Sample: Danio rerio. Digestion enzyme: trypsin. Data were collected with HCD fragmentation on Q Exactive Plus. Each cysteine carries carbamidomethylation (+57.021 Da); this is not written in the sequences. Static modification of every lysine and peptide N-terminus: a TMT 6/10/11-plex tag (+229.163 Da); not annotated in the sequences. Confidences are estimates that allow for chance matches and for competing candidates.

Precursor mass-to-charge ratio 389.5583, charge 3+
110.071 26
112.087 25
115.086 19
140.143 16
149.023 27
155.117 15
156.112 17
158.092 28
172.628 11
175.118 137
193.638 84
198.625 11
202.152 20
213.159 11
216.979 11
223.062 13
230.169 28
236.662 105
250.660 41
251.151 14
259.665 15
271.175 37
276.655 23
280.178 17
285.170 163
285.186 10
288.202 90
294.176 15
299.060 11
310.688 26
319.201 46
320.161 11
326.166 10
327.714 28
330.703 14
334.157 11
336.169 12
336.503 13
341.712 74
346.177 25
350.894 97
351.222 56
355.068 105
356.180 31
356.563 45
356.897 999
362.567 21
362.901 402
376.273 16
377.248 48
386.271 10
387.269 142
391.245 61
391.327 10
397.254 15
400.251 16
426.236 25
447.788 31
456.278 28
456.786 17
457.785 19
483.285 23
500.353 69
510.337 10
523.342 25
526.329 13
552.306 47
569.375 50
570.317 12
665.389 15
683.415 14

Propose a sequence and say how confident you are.
RNS[Phospho]LVLR
P(correct): 0.99

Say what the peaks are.
m/z 112.087: Imm-R-NH3
m/z 158.092: y1-NH3
m/z 175.118: y1
m/z 193.638: b1++
m/z 213.159: LV internal
m/z 230.169: intact tag
m/z 250.660: b2++
m/z 271.175: y2-NH3
m/z 285.170: b3-H3PO4++
m/z 288.202: y2
m/z 334.157: b3++
m/z 341.712: b4-H3PO4++
m/z 356.897: precursor-H3PO4+++
m/z 386.271: b1
m/z 387.269: y3
m/z 391.245: b5-H3PO4++
m/z 447.788: b6-H3PO4++
m/z 483.285: b2-NH3
m/z 500.353: y4
m/z 569.375: y5-H3PO4
m/z 683.415: y6-H3PO4

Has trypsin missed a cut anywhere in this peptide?
1; cleavage was missed after R1.

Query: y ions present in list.
y1, y2, y3 and y4.